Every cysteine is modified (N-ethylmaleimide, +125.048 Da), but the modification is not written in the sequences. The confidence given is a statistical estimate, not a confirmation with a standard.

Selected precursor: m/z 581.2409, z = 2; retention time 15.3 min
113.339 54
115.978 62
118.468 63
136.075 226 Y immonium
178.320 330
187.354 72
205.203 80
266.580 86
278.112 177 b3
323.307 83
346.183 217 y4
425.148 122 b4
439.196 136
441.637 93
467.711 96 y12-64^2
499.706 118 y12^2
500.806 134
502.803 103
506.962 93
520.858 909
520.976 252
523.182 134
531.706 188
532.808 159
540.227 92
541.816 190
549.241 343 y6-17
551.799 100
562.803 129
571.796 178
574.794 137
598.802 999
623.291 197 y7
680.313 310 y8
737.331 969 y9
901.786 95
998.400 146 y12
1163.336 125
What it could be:
1. YGGM(+15.99)GGGGYGGGR, very high, 99%
Precursor error: +0.3 ppm
Share of listed intensity explained: 37%
Bond coverage: 6 of 12
Measured neutral mass: 1160.467 Da

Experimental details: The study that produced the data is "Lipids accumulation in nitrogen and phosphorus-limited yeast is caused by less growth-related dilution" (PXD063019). Species listed for the study: Yarrowia lipolytica and Rhodotorula toruloides. Recorded for this sample: strain: IFO0880; material: cells; method: label-free data-dependent acquisition, Orbitrap Fusion Lumos. Enzyme: trypsin. Ions fragmented via HCD.